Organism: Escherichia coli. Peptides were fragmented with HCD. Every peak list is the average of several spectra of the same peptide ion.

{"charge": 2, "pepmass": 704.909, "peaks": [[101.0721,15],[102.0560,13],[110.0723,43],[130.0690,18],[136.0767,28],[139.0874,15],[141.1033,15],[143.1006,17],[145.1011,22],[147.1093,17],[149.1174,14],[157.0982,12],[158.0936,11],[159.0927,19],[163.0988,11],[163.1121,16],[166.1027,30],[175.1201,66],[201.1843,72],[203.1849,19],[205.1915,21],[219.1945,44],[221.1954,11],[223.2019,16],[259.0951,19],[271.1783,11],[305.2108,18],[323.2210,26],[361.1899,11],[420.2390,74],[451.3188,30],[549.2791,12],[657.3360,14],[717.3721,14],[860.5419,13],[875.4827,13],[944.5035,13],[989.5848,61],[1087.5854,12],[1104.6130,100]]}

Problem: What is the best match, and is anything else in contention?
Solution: [+304.2054]-N[+0.9840]EIVNFVLR [99%]

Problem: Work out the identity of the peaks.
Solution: y1 at 175.1201, y7 at 860.5419, y8 at 989.5848, b1 at 420.2390, b5 at 875.4827, y1-NH3 at 158.0936, y2-NH3 at 271.1783, internal-VNF at 361.1899, Imm-E at 102.0560, cleaved tag at 305.2108

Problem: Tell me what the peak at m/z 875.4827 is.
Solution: For m/z 875.4827, the assignment is b5: the first 5 residues (NEIVN), charge 1+.

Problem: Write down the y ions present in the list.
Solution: y1, y7 and y8.